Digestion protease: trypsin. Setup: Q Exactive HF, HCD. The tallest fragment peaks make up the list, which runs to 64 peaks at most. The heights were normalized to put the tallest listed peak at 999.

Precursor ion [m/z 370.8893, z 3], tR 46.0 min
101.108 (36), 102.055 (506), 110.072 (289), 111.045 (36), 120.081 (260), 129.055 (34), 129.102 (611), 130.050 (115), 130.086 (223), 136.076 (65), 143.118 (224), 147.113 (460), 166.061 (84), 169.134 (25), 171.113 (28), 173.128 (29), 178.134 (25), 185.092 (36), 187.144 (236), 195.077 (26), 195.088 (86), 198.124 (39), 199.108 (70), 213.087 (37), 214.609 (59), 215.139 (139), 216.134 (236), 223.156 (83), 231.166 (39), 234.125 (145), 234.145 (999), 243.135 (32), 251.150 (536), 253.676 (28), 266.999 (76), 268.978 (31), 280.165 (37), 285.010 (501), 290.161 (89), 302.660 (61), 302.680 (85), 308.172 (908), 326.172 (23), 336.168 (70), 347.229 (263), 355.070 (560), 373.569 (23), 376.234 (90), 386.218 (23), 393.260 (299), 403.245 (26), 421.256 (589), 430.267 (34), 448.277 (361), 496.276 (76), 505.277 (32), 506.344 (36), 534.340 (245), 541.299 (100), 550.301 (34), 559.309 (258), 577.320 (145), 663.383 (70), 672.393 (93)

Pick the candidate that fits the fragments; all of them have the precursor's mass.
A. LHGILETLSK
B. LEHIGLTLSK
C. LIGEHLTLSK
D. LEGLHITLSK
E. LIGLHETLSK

(A)

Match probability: 99%
Peak annotations: immonium K at 101.108, immonium E at 102.055, immonium H at 110.072, y1-H2O at 129.102, y1-NH3 at 130.086, internal GI-CO at 143.118, y1 at 147.113, internal GI at 171.113, internal TL-CO at 187.144, internal HG at 195.088, internal TL at 215.139, y2-H2O at 216.134, a2 at 223.156, y2 at 234.145, internal LE at 243.135, b2 at 251.150, b3-H2O at 290.161, b3 at 308.172, y3 at 347.229, a4 at 393.260, b4-H2O at 403.245, b4 at 421.256, y4-H2O at 430.267, y4 at 448.277, a5 at 506.344, b5 at 534.340, y5-H2O at 559.309, y5 at 577.320, b6 at 663.383, y6-H2O at 672.393